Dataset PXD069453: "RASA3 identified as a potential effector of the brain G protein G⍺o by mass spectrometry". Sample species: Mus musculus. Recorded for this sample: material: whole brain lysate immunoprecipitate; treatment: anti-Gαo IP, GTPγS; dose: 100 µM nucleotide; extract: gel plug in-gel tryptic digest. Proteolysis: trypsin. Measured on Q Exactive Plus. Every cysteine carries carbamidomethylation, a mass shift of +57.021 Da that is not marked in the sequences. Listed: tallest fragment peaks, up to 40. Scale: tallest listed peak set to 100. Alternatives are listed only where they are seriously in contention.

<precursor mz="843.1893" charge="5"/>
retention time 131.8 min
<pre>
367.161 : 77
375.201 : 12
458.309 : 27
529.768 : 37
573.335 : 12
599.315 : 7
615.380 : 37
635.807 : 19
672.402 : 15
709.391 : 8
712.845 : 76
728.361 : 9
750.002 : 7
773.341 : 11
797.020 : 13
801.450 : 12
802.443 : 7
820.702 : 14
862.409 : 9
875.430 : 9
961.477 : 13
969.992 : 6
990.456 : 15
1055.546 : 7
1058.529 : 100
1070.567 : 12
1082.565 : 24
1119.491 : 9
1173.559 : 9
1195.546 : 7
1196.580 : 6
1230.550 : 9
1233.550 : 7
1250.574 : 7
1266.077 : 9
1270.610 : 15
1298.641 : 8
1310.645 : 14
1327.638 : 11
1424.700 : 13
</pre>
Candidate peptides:
  RVDIDEFDENKFVDEHEEAAAAAGEPGPDPCEVDGLLR (99%)
Chemical formula: C179H271N49O67S | Calculated monoisotopic mass: 4210.9026 Da | Share of listed intensity explained: 76% | Protein's organism: Mus musculus | Measured neutral mass: 4210.910 Da
Annotation:
<pre>
367.161 : 77 [internal-PGPD]
375.201 : 12 [?]
458.309 : 27 [y4]
529.768 : 37 [y9++]
573.335 : 12 [y5]
599.315 : 7 [b5]
615.380 : 37 [?]
635.807 : 19 [y11++]
672.402 : 15 [y6]
709.391 : 8 [?]
712.845 : 76 [y13++]
728.361 : 9 [b6]
750.002 : 7 [?]
773.341 : 11 [b19+++]
797.020 : 13 [b20+++]
801.450 : 12 [y7]
802.443 : 7 [?]
820.702 : 14 [b21+++]
862.409 : 9 [?]
875.430 : 9 [b7]
961.477 : 13 [y8]
969.992 : 6 [?]
990.456 : 15 [b8]
1055.546 : 7 [?]
1058.529 : 100 [y9]
1070.567 : 12 [?]
1082.565 : 24 [?]
1119.491 : 9 [b9]
1173.559 : 9 [y10]
1195.546 : 7 [?]
1196.580 : 6 [?]
1230.550 : 9 [b21++]
1233.550 : 7 [b10]
1250.574 : 7 [?]
1266.077 : 9 [b22++]
1270.610 : 15 [y11]
1298.641 : 8 [?]
1310.645 : 14 [?]
1327.638 : 11 [y12]
1424.700 : 13 [y13]
</pre>